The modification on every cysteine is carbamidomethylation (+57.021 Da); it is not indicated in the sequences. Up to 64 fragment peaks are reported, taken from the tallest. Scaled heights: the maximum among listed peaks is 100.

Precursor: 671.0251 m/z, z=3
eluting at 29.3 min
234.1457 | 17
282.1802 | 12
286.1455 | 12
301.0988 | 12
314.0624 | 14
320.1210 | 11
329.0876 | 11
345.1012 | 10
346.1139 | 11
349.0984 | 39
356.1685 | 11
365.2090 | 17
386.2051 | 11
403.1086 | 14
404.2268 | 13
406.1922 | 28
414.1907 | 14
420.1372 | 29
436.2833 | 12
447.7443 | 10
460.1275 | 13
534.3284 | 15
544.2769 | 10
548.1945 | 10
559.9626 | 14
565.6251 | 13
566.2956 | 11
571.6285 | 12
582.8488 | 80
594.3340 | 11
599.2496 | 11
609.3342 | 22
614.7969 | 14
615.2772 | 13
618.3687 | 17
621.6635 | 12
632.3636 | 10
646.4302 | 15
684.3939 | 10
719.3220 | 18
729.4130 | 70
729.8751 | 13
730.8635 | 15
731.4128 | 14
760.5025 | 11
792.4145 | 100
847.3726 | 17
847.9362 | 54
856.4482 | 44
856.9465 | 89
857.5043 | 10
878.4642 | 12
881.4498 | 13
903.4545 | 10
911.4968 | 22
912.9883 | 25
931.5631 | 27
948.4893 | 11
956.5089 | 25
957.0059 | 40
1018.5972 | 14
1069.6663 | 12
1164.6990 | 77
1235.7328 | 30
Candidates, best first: {"VSIQGCMAPPIKPLLGDSK": 0.99}
Chemical formula: C88H151N23O26S2; Calculated mass: 2010.0642 Da; Error: -5.3 ppm; Explained intensity: 62%; Cleavages seen: 12 of 18; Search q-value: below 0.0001; Organism: Mus musculus; Order not shown by the fragments: G5-M7, P10-I11, G16-D17, S18-K19
Marked peaks:
234.1457 | 17 (y2)
282.1802 | 12 (b3-H2O)
286.1455 | 12 (?)
301.0988 | 12 (?)
314.0624 | 14 (?)
320.1210 | 11 (?)
329.0876 | 11 (?)
345.1012 | 10 (?)
346.1139 | 11 (?)
349.0984 | 39 (internal-GCM)
356.1685 | 11 (?)
365.2090 | 17 (y7++)
386.2051 | 11 (internal-SIQG)
403.1086 | 14 (?)
404.2268 | 13 (?)
406.1922 | 28 (y4)
414.1907 | 14 (?)
420.1372 | 29 (internal-GCMA)
436.2833 | 12 (?)
447.7443 | 10 (?)
460.1275 | 13 (?)
534.3284 | 15 (y10++)
544.2769 | 10 (?)
548.1945 | 10 (?)
559.9626 | 14 (?)
565.6251 | 13 (?)
566.2956 | 11 (?)
571.6285 | 12 (?)
582.8488 | 80 (y11++)
594.3340 | 11 (?)
599.2496 | 11 (?)
609.3342 | 22 (?)
614.7969 | 14 (?)
615.2772 | 13 (?)
618.3687 | 17 (y12++)
621.6635 | 12 (?)
632.3636 | 10 (y6)
646.4302 | 15 (internal-PPIKPL)
684.3939 | 10 (?)
719.3220 | 18 (?)
729.4130 | 70 (y7)
729.8751 | 13 (?)
730.8635 | 15 (?)
731.4128 | 14 (?)
760.5025 | 11 (?)
792.4145 | 100 (y15++)
847.3726 | 17 (b8)
847.9362 | 54 (y16-NH3++)
856.4482 | 44 (y16++)
856.9465 | 89 (y16++ isotope)
857.5043 | 10 (y8)
878.4642 | 12 (?)
881.4498 | 13 (?)
903.4545 | 10 (?)
911.4968 | 22 (?)
912.9883 | 25 (y17++)
931.5631 | 27 (?)
948.4893 | 11 (?)
956.5089 | 25 (y18++)
957.0059 | 40 (y18++ isotope)
1018.5972 | 14 (?)
1069.6663 | 12 (?)
1164.6990 | 77 (y11)
1235.7328 | 30 (y12)

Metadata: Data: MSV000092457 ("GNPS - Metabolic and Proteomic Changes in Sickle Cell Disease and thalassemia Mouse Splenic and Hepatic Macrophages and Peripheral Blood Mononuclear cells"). This sample is of Mus musculus origin. Sample details: material: spleen macrophages; health: beta-thalassemia; genotype: Hbbth3/+ (heterozygous beta1/beta2 globin deletion). Proteins were digested with trypsin. MS used: timsTOF Pro 2.